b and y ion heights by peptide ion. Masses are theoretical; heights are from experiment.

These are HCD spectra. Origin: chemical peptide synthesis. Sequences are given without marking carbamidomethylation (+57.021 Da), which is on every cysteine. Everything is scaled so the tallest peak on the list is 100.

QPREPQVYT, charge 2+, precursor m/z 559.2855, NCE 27
120.066(19) [y1]
226.119(3) [b2]
283.129(71) [y2]
304.661(9) [b5^2+]
368.690(14) [b6^2+]
418.225(28) [b7^2+]
499.756(13) [b8^2+]
511.262(5) [b4]
607.309(3) [y5]
608.315(9) [b5]
736.374(33) [b6]
835.442(100) [b7]
892.452(2) [y7]
998.505(11) [b8]

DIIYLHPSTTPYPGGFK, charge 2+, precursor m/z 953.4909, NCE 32
147.113(4) [y1]
229.118(23) [b2]
294.181(5) [y2]
342.202(52) [b3]
351.203(5) [y3]
408.224(3) [y4]
505.277(100) [y5]
576.290(3) [y11^2+]
618.350(13) [b5]
644.820(13) [y12^2+]
668.340(3) [y6]
755.409(20) [b6]
765.393(33) [y7]
782.893(6) [y14^2+]
839.435(2) [y15^2+]
866.441(6) [y8]
895.977(2) [y16^2+]
967.488(4) [y9]
1040.541(2) [b9]
1054.520(12) [y10]
1141.589(3) [b10]
1151.573(93) [y11]
1288.632(22) [y12]
1401.705(17) [b12]
1612.801(2) [b15]

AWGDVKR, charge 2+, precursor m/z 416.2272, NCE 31
175.119(17) [y1]
258.124(14) [b2]
287.669(3) [y5^2+]
303.214(3) [y2]
380.709(12) [y6^2+]
402.282(20) [y3]
517.309(7) [y4]
574.331(100) [y5]
760.410(7) [y6]

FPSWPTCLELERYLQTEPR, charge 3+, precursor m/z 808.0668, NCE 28
245.128(7) [b2]
272.172(13) [y2]
332.160(6) [b3]
518.240(6) [b4]
652.852(2) [y10^2+]
773.915(2) [y12^2+]
853.930(2) [y13^2+]
904.454(5) [y14^2+]
952.980(100) [y15^2+]
1046.020(13) [y16^2+]
1076.014(3) [b17^2+]
1089.536(31) [y17^2+]
1138.062(4) [y18^2+]

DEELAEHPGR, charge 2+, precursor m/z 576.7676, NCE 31
175.119(11) [y1]
232.140(5) [y2]
245.077(72) [b2]
329.193(81) [y3]
333.670(9) [y6^2+]
374.119(90) [b3]
390.212(27) [y7^2+]
454.733(31) [y8^2+]
466.252(61) [y4]
487.203(23) [b4]
519.254(10) [y9^2+]
558.241(13) [b5]
595.295(54) [y5]
666.332(100) [y6]
687.283(8) [b6]
779.416(46) [y7]
824.342(17) [b7]
908.458(26) [y8]

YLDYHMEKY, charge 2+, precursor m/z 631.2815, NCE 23
182.081(15) [y1]
277.155(31) [b2]
310.176(19) [y2]
392.182(22) [b3]
439.219(7) [y3]
493.208(22) [y7^2+]
540.745(44) [b8^2+]
549.750(28) [y8^2+]
570.259(14) [y4]
692.304(10) [b5]
707.318(17) [y5]
823.344(11) [b6]
870.381(20) [y6]
952.387(31) [b7]
985.408(100) [y7]
1080.482(18) [b8]
1098.492(16) [y8]

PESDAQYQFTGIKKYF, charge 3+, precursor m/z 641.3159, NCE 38
166.086(100) [y1]
227.103(58) [b2]
314.135(21) [b3]
329.150(32) [y2]
378.226(7) [y6^2+]
428.750(13) [y7^2+]
429.162(32) [b4]
457.245(39) [y3]
500.199(45) [b5]
502.284(8) [y8^2+]
566.313(5) [y9^2+]
585.340(40) [y4]
628.257(7) [b6]
647.845(6) [y10^2+]
698.424(6) [y5]
755.445(17) [y6]
791.321(10) [b7]
856.493(18) [y7]
1003.561(21) [y8]
1131.620(7) [y9]

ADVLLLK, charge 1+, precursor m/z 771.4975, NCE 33
147.113(14) [y1]
187.071(2) [b2]
260.197(25) [y2]
286.140(100) [b3]
373.281(28) [y3]
399.224(100) [b4]
486.365(14) [y4]
512.308(51) [b5]
585.433(18) [y5]
625.392(6) [b6]

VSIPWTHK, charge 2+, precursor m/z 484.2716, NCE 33
147.113(9) [y1]
187.108(21) [b2]
284.172(25) [y2]
334.679(24) [y5^2+]
385.219(21) [y3]
391.221(2) [y6^2+]
571.299(12) [y4]
668.352(100) [y5]
781.436(9) [y6]
868.468(11) [y7]